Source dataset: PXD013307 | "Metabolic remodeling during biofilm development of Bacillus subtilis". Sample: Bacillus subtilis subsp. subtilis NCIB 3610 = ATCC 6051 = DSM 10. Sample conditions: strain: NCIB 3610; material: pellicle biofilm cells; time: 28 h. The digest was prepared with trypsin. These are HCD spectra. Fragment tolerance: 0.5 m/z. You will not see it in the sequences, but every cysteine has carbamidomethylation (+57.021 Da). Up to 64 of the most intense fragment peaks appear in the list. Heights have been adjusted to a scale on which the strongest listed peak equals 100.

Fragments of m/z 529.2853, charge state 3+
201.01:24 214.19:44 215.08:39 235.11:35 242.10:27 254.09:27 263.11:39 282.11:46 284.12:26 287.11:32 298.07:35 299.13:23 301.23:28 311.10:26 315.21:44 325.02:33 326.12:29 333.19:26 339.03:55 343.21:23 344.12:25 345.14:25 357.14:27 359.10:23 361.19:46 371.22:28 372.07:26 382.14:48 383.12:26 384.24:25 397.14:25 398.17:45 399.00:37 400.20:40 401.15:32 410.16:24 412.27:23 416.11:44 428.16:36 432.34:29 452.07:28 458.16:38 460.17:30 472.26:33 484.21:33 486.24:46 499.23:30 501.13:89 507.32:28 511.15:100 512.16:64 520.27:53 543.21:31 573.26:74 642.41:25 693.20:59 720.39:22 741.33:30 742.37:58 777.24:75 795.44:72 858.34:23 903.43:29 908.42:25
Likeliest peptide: NVTIAPSPLWMQTK (confident, 99%)
Calculated mass: 1584.8334 Da
Precursor mass error: +0.4 ppm
Explained intensity: 18%
Backbone bonds with an ion: 8 of 13
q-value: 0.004
Organism: Bacillus subtilis
Precursor neutral mass: 1584.834 Da
Fragment annotation: y5 693.20, b2 214.19, b3 315.21, b4 428.16, a3 287.11, b5 499.23, y7 903.43, y4 507.32, y4 2+ 254.09, b7-H2O 2+ 333.19, b4-H2O 410.16, y3-NH3 359.10, b13 2+ 720.39